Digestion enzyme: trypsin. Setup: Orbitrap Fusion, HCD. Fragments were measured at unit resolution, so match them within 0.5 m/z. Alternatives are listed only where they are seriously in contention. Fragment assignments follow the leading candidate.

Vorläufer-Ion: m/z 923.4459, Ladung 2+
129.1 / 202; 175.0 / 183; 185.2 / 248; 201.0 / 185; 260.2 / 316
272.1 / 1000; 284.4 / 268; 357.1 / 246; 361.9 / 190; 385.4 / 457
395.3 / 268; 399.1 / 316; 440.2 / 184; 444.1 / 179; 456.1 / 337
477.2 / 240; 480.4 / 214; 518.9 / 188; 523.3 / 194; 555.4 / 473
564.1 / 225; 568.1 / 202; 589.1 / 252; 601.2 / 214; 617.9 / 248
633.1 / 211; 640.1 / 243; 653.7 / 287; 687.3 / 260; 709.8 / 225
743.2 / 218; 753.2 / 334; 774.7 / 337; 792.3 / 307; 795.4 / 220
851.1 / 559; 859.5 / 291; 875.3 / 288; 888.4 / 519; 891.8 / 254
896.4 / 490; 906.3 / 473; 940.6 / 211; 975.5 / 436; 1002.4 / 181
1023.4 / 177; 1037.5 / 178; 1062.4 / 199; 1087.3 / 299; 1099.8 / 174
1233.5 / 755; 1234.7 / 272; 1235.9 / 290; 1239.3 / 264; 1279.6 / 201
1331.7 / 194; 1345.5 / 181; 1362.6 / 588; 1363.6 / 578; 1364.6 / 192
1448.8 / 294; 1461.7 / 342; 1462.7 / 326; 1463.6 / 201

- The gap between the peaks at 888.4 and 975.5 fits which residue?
  The gap amounts to 87.1; the matching residue is serine (S) at residue mass 87.0.

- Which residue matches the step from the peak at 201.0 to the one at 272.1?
  Delta = 71.1; match: alanine (A) (residue mass 71.0).

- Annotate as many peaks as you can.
  y1-H2O+	129.1
b2+	201.0
y2+	260.2
b3+	272.1
a4+	357.1
y8+	888.4
y9+	975.5
y10+	1062.4
y12+	1233.5
y12+ 13C	1234.7
y13+	1362.6
y13+ 13C	1363.6
y14+	1461.7
y14+ 13C	1462.7

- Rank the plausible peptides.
  1) AEALVEGNSSNNAEEALK, very strong

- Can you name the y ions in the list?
  y2, y8, y9, y10, y12, y13 and y14.